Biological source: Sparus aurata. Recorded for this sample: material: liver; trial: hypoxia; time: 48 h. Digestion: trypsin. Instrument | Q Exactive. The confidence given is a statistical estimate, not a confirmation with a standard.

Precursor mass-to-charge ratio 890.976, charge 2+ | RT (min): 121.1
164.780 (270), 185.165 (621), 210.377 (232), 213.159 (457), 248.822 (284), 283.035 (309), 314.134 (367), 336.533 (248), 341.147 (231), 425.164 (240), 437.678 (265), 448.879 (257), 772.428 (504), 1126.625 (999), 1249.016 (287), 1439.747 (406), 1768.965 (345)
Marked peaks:
- 185.17: a2+
- 213.16: b2+
- 314.13: int(PDT)
- 772.43: y8+
- 1126.63: y12+
- 1439.75: y15+
Top hit: LVEPDTPASVAGLLAGDR
Estimated probability: 60%
Neutral mass: 1779.937 Da